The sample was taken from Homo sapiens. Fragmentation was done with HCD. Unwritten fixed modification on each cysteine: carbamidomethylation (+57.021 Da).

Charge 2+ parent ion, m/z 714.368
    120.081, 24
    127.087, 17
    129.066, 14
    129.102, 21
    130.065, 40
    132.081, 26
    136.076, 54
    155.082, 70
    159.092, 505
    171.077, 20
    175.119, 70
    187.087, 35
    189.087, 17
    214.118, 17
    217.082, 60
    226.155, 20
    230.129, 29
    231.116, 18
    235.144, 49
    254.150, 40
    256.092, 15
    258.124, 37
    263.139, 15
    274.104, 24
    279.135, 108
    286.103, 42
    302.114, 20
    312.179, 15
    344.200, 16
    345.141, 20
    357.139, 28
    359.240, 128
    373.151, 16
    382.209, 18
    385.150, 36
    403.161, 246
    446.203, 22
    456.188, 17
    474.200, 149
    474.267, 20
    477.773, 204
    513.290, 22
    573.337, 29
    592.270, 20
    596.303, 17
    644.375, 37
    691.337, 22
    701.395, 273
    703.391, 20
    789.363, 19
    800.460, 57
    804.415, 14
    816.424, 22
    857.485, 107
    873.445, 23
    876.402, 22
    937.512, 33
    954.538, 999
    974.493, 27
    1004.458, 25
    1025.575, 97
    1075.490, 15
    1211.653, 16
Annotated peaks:
954.538 → y10
159.092 → immonium W
701.395 → y7
403.161 → b3
477.773 → y10++
474.200 → b4
359.240 → y3
857.485 → y9
1025.575 → y11
175.119 → y1
155.082 → internal-PG
217.082 → b2
800.460 → y8
254.150 → internal-PGV
258.124 → internal-WA
644.375 → y6
385.150 → b3-H2O
937.512 → y10-NH3
230.129 → internal-WA-CO
573.337 → y5
513.290 → y11++
446.203 → a4
302.114 → internal-DW
474.267 → y4
382.209 → internal-PGVGA
189.087 → a2
214.118 → internal-GVG
456.188 → b4-H2O
127.087 → internal-PG-CO
373.151 → internal-DWA
1211.653 → y12
129.066 → internal-GA
Top hit: TDWAPGVGAVDLAR
Estimated confidence: confident
Not ruled out: -
Formula: C63H98N18O20; Calculated mass: 1426.7205 Da; Share of listed intensity explained: 80%; Protein match: Protein FAM131B (FAM131B, Q86XD5); Taxon: Homo sapiens; Residues whose order the peaks leave open: T1-D2, L12-A13